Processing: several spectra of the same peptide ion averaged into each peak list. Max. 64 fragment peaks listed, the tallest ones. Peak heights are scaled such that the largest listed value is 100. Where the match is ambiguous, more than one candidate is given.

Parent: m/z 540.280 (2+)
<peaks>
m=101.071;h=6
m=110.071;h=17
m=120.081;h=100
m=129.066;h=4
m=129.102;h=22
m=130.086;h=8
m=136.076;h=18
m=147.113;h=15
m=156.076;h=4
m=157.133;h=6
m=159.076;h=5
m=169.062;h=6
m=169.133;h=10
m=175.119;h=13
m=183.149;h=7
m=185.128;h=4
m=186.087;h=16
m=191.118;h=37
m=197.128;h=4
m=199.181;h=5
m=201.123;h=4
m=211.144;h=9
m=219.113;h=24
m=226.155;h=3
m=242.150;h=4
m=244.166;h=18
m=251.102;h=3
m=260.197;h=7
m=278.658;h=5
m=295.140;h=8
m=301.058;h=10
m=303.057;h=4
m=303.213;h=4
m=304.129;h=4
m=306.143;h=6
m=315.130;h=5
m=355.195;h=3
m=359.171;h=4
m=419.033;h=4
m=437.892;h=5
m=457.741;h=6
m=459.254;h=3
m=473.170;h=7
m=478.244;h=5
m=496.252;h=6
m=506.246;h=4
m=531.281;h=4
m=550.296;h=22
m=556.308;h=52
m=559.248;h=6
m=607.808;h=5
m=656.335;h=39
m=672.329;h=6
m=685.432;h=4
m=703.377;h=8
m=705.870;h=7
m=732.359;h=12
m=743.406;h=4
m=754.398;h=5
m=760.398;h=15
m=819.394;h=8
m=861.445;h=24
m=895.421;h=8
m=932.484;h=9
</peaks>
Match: FATGFPSQPK
Confidence: firm, 99%
Modifications: none | Chemical formula: C51H74N12O14 | Explained intensity: 52% | Order not shown by the fragments: S7-Q8
Annotation:
<peaks>
m=101.071;h=6 Imm-Q
m=110.071;h=17 ?
m=120.081;h=100 Imm-F
m=129.066;h=4 ?
m=129.102;h=22 y(1)-H2O
m=130.086;h=8 y(1)-NH3
m=136.076;h=18 ?
m=147.113;h=15 y(1)
m=156.076;h=4 ?
m=157.133;h=6 ?
m=159.076;h=5 internal-TG
m=169.062;h=6 ?
m=169.133;h=10 ?
m=175.119;h=13 ?
m=183.149;h=7 ?
m=185.128;h=4 ?
m=186.087;h=16 ?
m=191.118;h=37 a(2)
m=197.128;h=4 ?
m=199.181;h=5 ?
m=201.123;h=4 ?
m=211.144;h=9 ?
m=219.113;h=24 b(2)
m=226.155;h=3 y(2)-H2O
m=242.150;h=4 ?
m=244.166;h=18 y(2)
m=251.102;h=3 ?
m=260.197;h=7 ?
m=278.658;h=5 y(5) 2+
m=295.140;h=8 ?
m=301.058;h=10 ?
m=303.057;h=4 ?
m=303.213;h=4 ?
m=304.129;h=4 ?
m=306.143;h=6 internal-TGF
m=315.130;h=5 ?
m=355.195;h=3 y(3)-NH3
m=359.171;h=4 b(4)-H2O
m=419.033;h=4 ?
m=437.892;h=5 ?
m=457.741;h=6 y(9)-H2O 2+
m=459.254;h=3 y(4)
m=473.170;h=7 ?
m=478.244;h=5 ?
m=496.252;h=6 ?
m=506.246;h=4 ?
m=531.281;h=4 ?
m=550.296;h=22 ?
m=556.308;h=52 y(5)
m=559.248;h=6 ?
m=607.808;h=5 ?
m=656.335;h=39 ?
m=672.329;h=6 ?
m=685.432;h=4 ?
m=703.377;h=8 y(6)
m=705.870;h=7 ?
m=732.359;h=12 ?
m=743.406;h=4 ?
m=754.398;h=5 ?
m=760.398;h=15 y(7)
m=819.394;h=8 ?
m=861.445;h=24 y(8)
m=895.421;h=8 ?
m=932.484;h=9 y(9)
</peaks>

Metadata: Sample source (organism): Escherichia coli. Fragmentation mode: HCD.